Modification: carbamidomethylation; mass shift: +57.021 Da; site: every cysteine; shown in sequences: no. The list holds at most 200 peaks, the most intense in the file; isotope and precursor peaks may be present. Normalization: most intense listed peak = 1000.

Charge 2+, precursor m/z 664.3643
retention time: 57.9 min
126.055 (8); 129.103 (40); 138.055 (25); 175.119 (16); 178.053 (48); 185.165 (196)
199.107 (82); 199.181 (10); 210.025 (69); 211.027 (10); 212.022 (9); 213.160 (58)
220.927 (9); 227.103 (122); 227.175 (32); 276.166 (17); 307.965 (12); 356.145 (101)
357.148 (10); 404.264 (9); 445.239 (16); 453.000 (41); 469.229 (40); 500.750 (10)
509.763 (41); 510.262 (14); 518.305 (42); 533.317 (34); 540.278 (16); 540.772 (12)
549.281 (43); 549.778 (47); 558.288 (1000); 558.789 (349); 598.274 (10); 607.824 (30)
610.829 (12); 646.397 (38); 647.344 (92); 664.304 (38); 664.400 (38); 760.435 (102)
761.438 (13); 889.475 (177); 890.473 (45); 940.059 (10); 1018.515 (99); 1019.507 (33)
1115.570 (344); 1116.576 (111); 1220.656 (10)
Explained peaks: [(175.119, "y1"), (276.166, "y2"), (404.264, "y3"), (518.305, "y4"), (647.344, "y5"), (760.435, "y6"), (889.475, "y7"), (445.239, "y7 2+"), (1018.515, "y8"), (509.763, "y8 2+"), (1115.570, "y9"), (558.288, "y9 2+"), (607.824, "y10 2+"), (213.160, "b2"), (549.281, "y9-H2O 2+"), (549.778, "y9-NH3 2+"), (185.165, "a2"), (199.107, "int PE-CO"), (227.103, "int PE"), (356.145, "int PEE"), (469.229, "int PEEI"), (598.274, "int PEEIE"), (357.148, "int PEE iso1"), (510.262, "y8 2+ iso1"), (558.789, "y9 2+ iso1"), (761.438, "y6 iso1"), (890.473, "y7 iso1"), (1116.576, "y9 iso1")]
Call: LVPEEIENKTR
ID confidence: very high, 99%
Alternative assignments: none found
Mods: none | Mass error: -0.2 ppm | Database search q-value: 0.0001 | Neutral mass: 1326.714 Da

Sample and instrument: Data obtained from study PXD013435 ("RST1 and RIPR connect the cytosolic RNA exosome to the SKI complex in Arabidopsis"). This sample is of Arabidopsis thaliana origin. Recorded for this sample: strain: Col-0; material: flower buds. The digest was prepared with trypsin. Spectra were acquired on Q Exactive.